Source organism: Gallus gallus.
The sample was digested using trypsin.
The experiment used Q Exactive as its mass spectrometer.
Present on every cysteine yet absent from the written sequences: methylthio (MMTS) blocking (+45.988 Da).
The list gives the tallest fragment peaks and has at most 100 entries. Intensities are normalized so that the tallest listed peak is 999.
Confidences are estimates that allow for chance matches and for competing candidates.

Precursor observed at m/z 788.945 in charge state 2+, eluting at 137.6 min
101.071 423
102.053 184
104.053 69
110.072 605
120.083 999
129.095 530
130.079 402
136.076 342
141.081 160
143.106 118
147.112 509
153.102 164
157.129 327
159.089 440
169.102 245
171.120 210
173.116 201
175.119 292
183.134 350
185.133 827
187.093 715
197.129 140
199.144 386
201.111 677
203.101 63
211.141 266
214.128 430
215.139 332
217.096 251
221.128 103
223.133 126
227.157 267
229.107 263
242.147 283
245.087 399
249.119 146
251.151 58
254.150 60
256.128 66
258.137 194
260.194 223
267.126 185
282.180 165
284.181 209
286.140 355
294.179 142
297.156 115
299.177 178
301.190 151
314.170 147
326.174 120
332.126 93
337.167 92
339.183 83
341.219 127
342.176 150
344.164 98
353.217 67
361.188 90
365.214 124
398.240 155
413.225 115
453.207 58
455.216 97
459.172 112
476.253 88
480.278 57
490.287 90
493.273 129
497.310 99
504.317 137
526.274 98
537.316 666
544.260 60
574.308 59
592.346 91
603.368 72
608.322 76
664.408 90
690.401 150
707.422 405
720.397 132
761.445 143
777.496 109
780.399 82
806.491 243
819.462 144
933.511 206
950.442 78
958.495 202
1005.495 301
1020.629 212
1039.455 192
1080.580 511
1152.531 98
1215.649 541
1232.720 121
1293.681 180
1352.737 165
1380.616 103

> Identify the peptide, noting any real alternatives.
ALVNVFNVQVQAFK
How sure: 0.99

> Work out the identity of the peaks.
101.07 is Imm-Q, 120.08 is Imm-F, 147.11 is y1, 294.18 is y2, 365.21 is y3, 398.24 is b4, 476.25 is y4-NH3, 480.28 is b5-NH3, 493.27 is y4, 497.31 is b5, 592.35 is y5, 720.40 is y6, 819.46 is y7, 933.51 is y8, 1080.58 is y9, 1293.68 is y11

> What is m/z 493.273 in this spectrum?
At m/z 493.273: y4, corresponding to the last 4 residues (QAFK), charge 1+.

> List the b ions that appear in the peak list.
b4 and b5.

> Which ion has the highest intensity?
Identity of m/z 120.083: Imm-F - the immonium ion of phenylalanine.

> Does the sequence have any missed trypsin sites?
No missed cleavages.